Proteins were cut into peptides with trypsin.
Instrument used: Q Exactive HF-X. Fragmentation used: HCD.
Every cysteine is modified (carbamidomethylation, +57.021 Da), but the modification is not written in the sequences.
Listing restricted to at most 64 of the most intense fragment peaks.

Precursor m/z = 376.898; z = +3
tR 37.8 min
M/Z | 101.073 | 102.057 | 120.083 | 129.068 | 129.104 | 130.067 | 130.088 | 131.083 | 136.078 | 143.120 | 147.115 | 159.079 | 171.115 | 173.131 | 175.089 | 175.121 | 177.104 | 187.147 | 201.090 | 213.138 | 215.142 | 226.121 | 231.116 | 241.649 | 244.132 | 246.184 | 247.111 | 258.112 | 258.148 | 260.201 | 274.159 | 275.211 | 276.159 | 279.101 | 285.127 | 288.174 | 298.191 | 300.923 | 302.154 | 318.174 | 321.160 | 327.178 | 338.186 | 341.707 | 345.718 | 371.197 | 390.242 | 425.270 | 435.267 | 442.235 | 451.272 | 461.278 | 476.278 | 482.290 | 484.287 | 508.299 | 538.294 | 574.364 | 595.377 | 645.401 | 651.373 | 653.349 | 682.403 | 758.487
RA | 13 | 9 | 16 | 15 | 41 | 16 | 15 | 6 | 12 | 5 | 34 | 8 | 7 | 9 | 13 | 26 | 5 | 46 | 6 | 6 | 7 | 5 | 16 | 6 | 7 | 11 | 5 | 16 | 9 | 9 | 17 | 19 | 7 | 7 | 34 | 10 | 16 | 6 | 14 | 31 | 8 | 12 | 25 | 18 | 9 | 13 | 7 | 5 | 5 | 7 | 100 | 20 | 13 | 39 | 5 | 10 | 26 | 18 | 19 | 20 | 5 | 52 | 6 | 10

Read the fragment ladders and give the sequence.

The precursor ion (m/z 376.898, charge 3+) has a neutral mass of 1127.672 Da.

y fragments, read from the C-terminus, starting with one water and one proton (19.018):
y1 147.115: +128.097 = K
y2 275.211: +128.096 = K
y3 390.242: +115.031 = D
y4 461.278: +71.036 = A
y5 574.364: +113.086 = L/I
y6 645.401: +71.037 = A
y7 758.487: +113.086 = L/I
Delta mass, final y ion to intact peptide (MH+): 370.19 = an unresolved gap

The b series goes from the N-terminus, and its starting value is a proton (1.007):
b2 171.115: +170.108 = a gap that could be A + V, or G + L/I
b4 371.197: +200.082 = a gap that could be A + E
b5 484.287: +113.090 = L/I

Sequence with mass gaps: <gap 170.108><gap 200.082>LALADKK. L is written for L/I.

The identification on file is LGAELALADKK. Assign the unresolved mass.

170.108 Da is LG, whose residues add up to 170.106.
200.082 Da is AE, whose residues add up to 200.080.
Total: 1127.655 Da calculated, 1127.672 Da from the precursor.

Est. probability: 0.99
Identified fragments: 102.057 = imm. E, 129.104 = y1-H2O+, 130.088 = y1-NH3+, 143.120 = a2+, 147.115 = y1+, 171.115 = b2+, 275.211 = y2+, 371.197 = b4+, 390.242 = y3+, 435.267 = y8-H2O++, 461.278 = y4+, 484.287 = b5+, 508.299 = y10++, 574.364 = y5+, 645.401 = y6+, 758.487 = y7+